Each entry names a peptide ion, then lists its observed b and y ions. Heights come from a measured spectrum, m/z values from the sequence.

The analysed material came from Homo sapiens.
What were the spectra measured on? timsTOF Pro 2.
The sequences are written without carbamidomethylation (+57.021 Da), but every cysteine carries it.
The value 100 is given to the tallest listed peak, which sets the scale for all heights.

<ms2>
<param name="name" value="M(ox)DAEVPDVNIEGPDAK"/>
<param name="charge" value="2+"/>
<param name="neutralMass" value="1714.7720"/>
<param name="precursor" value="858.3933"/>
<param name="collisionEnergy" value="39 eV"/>
<productMz>263.070 334.107 430.230 463.149 487.251 562.218 616.294 729.378 774.297 843.421 1057.516 1154.569 1229.535 1253.637</productMz>
<ab>75.24 60.74 58.40 76.17 87.40 50.49 85.99 57.03 64.50 56.54 38.31 100.00 63.57 51.42</ab>
<label>"b2" "b3" "y4" "b4" "y5" "b5" "y6" "y7" "b7" "y8" "y10" "y11" "b11" "y12"</label>
</ms2>

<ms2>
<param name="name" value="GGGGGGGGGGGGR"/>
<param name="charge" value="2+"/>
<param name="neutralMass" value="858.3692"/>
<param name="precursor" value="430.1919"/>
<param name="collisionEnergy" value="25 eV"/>
<productMz>403.205 460.226 517.248 574.269 631.291 688.312</productMz>
<ab>45.19 56.74 37.01 100.00 68.26 40.38</ab>
<label>"y5" "y6" "y7" "y8" "y9" "y10"</label>
</ms2>

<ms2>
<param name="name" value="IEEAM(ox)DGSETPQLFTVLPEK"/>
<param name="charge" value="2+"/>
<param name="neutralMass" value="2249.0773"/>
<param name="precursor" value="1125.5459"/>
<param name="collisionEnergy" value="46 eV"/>
<productMz>373.208 486.292 585.361 686.408 705.276 833.477 849.329 1079.420 1171.672 1417.615 1545.816</productMz>
<ab>84.81 100.00 59.81 44.60 62.74 22.06 57.86 45.58 48.05 44.60 63.23</ab>
<label>"y3" "y4" "y5" "y6" "b6" "y7" "b8" "b10" "y10" "b13" "y14"</label>
</ms2>

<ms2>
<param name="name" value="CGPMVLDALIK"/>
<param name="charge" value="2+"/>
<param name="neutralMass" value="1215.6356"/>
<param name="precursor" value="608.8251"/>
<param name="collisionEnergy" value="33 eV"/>
<productMz>218.059 260.197 315.112 373.281 444.318 446.153 545.221 559.345 672.429 771.497 773.332 902.538 999.591 1056.612</productMz>
<ab>94.38 81.79 83.64 65.43 63.09 71.48 46.26 100.00 55.13 58.40 56.54 64.50 25.71 31.30</ab>
<label>"b2" "y2" "b3" "y3" "y4" "b4" "b5" "y5" "y6" "y7" "b7" "y8" "y9" "y10"</label>
</ms2>

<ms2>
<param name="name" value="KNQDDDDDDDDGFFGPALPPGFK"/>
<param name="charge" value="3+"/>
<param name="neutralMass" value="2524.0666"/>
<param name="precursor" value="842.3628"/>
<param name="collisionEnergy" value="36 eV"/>
<productMz>351.203 413.745 515.790 545.308 716.285 729.429 826.482 850.303 883.504 934.348 946.338 1061.365</productMz>
<ab>62.79 89.45 100.00 93.99 87.45 31.15 27.64 78.37 29.64 54.79 54.79 57.28</ab>
<label>"y3" "y8^2" "y10^2" "y5" "b6" "y7" "y8" "b15^2" "y9" "b17^2" "b8" "b9"</label>
</ms2>

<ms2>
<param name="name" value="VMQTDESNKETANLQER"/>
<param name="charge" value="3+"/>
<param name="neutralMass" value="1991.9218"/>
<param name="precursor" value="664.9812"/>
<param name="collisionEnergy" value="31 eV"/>
<productMz>432.220 460.222 544.788 659.347 730.384 767.361 817.884 831.432 881.914 947.434 960.474 1289.644</productMz>
<ab>65.04 69.34 76.07 68.70 76.71 56.45 100.00 83.45 92.63 57.03 59.52 54.00</ab>
<label>"y3" "b4" "y9^2" "y5" "y6" "y13^2" "y14^2" "y7" "y15^2" "y16^2" "y8" "y11"</label>
</ms2>

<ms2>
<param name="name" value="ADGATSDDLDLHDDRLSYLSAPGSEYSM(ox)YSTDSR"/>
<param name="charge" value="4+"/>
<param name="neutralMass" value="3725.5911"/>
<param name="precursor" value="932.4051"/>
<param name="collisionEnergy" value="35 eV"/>
<productMz>262.151 315.130 478.226 481.698 563.229 565.258 728.321 748.304 783.822 875.356 962.388 980.930 1037.472 1080.988 1116.506 1125.452 1301.581 1495.601</productMz>
<ab>75.98 21.46 32.62 66.50 23.61 100.00 70.80 39.92 27.47 37.77 18.46 33.91 57.52 49.78 56.20 38.62 31.32 23.61</ab>
<label>"y2" "b4" "y4" "y8^2" "y9^2" "y5" "y6" "y13^2" "y14^2" "y7" "y8" "b18^2" "b19^2" "b20^2" "b21^2" "y9" "b25^2" "y13"</label>
</ms2>

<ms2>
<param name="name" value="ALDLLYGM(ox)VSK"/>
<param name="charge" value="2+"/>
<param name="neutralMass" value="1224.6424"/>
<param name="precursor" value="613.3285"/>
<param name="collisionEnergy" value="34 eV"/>
<productMz>300.155 333.213 413.239 480.249 526.324 537.270 689.387 700.333 746.408 813.417 926.502 1041.529</productMz>
<ab>63.43 65.58 51.81 38.40 36.23 33.33 59.08 100.00 32.25 21.02 43.48 26.81</ab>
<label>"b3" "y3" "b4" "y4" "b5" "y5" "b6" "y6" "b7" "y7" "y8" "y9"</label>
</ms2>

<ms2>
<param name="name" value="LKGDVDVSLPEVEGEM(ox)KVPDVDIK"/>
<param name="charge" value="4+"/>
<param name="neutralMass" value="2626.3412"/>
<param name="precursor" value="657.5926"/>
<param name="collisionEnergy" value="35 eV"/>
<productMz>260.197 343.690 375.224 414.235 474.292 512.787 513.303 589.319 623.821 628.330 686.372 727.398 737.877 785.440 802.398 814.430 850.924 907.466 913.535 927.515 1060.571 1107.564 1246.635 1375.677</productMz>
<ab>32.32 48.88 24.56 16.54 30.57 34.84 21.30 32.84 33.33 29.83 100.00 45.12 50.63 70.65 8.77 52.15 33.33 38.60 22.30 21.56 21.30 28.08 27.81 21.06</ab>
<label>"y2" "y6^2" "y3" "b4" "y4" "b10^2" "b5" "y5" "y11^2" "b6" "y6" "b7" "y13^2" "y7" "y14^2" "b8" "y15^2" "y16^2" "y8" "b9" "y9" "y20^2" "y11" "y12"</label>
</ms2>

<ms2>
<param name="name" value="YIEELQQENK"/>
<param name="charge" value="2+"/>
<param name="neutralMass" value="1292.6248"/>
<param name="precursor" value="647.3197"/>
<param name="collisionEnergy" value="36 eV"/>
<productMz>277.155 406.197 518.257 648.324 759.400 888.442 1017.485 1130.569</productMz>
<ab>100.00 89.21 84.91 91.36 77.69 54.69 63.33 75.54</ab>
<label>"b2" "b3" "y4" "b5" "y6" "y7" "y8" "y9"</label>
</ms2>